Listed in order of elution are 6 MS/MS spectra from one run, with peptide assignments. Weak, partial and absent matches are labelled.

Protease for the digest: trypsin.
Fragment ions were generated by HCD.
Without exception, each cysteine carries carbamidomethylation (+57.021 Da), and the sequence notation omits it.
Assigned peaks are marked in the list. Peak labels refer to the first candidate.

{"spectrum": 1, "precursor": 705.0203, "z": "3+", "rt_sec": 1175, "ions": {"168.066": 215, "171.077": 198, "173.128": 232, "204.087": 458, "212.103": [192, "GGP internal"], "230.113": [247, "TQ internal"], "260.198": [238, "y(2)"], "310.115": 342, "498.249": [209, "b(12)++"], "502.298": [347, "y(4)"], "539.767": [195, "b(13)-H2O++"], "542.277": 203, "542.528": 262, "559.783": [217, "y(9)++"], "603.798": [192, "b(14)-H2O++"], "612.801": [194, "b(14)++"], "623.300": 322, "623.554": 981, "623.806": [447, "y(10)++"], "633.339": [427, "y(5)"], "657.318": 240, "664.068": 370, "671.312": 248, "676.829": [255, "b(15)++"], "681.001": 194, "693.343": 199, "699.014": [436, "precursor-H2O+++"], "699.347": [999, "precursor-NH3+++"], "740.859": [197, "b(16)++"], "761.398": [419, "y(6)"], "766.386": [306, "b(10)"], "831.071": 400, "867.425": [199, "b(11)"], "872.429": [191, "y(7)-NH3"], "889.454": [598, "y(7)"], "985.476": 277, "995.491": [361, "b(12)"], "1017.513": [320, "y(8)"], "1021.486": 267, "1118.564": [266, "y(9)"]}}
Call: KPTGGPGGGGTQTQQQMNQLK - 90%
Calculated mass: 2112.0382 Da
Error: +0.4 ppm

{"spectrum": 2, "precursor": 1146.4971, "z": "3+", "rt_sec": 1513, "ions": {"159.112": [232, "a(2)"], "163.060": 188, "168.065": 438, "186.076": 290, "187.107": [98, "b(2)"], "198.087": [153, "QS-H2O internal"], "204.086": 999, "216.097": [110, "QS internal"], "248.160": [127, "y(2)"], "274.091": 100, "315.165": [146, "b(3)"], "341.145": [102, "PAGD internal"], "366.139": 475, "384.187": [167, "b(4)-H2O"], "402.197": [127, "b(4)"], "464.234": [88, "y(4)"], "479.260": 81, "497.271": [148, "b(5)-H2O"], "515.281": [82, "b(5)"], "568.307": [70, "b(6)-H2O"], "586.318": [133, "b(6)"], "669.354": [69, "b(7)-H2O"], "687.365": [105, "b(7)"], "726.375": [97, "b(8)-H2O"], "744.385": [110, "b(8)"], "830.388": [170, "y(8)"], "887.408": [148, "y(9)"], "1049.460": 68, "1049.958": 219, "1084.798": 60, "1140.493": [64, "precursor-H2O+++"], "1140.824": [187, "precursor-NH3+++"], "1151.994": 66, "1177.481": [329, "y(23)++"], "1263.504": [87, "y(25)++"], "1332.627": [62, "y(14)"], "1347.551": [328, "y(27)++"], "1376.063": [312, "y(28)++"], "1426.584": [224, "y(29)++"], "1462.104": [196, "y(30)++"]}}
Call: SVQSLATGPAGDP[Oxidation]GCQTCAACGPGPHGPPGDTDTK - 30%

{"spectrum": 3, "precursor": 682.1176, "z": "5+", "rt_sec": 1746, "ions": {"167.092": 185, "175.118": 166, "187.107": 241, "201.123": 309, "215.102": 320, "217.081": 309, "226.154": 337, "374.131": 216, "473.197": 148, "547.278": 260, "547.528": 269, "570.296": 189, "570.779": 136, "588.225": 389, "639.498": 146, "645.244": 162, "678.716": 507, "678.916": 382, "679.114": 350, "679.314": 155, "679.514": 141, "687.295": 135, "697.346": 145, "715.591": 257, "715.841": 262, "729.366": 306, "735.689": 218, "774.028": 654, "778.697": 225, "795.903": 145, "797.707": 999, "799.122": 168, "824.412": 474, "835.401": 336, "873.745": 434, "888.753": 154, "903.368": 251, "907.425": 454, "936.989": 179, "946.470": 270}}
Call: none found

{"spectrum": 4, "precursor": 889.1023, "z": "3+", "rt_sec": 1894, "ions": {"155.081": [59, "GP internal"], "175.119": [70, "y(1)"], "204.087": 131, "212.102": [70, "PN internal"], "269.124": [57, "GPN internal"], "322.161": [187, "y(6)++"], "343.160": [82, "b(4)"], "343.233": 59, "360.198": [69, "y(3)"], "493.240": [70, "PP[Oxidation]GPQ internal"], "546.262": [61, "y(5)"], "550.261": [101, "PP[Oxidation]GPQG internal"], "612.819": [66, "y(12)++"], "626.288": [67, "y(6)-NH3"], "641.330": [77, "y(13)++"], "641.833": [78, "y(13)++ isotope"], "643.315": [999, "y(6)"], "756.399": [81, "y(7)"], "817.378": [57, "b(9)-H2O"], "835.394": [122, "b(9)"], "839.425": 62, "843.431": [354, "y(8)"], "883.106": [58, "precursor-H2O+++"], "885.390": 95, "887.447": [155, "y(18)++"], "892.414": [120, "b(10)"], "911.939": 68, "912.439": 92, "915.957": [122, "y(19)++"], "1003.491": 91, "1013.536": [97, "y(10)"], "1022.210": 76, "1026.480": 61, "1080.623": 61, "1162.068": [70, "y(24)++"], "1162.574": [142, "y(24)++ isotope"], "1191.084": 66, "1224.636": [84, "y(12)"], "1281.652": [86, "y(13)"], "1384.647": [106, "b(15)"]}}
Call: GDIGPP[Oxidation]GPQGPP[Oxidation]GPQGPNGLSIPGEQGR - 30%

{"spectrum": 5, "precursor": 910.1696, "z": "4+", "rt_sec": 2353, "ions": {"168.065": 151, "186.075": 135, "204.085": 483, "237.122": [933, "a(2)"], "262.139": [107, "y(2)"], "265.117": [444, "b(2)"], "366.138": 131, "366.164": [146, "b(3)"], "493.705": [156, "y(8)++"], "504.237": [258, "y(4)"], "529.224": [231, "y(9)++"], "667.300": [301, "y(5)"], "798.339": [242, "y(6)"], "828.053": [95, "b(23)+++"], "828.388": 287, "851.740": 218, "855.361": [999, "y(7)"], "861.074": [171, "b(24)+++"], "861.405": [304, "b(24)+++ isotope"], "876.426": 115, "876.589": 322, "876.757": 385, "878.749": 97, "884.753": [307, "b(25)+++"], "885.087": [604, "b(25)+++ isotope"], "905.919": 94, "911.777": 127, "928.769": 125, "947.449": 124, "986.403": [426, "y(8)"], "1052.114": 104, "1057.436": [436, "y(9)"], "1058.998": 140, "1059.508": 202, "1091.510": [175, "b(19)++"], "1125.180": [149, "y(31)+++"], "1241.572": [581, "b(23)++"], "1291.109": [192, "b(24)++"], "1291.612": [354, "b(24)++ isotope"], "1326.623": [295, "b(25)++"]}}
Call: TYTPSDGTQKVTYLVHNFEEGGGVAMGMYNQDK - 90%
Calculated mass: 3636.6501 Da
Error: -0.2 ppm

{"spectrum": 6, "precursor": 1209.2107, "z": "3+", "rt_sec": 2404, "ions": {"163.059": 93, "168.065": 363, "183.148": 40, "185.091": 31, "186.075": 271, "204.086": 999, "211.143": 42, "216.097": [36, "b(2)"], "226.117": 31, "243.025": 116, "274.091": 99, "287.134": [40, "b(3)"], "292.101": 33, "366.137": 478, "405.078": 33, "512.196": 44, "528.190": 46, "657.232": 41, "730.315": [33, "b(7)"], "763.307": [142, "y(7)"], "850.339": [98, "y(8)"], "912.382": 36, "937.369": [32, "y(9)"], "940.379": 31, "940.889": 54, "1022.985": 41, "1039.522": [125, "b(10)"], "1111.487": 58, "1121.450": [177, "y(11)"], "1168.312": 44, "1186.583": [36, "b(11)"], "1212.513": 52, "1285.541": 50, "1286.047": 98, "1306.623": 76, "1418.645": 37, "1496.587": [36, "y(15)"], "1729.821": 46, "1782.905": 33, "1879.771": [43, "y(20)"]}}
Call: SQAPVCSPLVFSDPLM[Oxidation]GPASASSSNPSSSPDDDSSK isolated at M+1 - 45%; alternatively SQAPVCSPLVFSDP[Oxidation]LMGPASASSSNPSSSPDDDSSK isolated at M+1 - 35%; alternatively SQAPVCSPLVFSDPLMGP[Oxidation]ASASSSNPSSSPDDDSSK isolated at M+1 - 10%
Positional isomers that this scan does not fully resolve.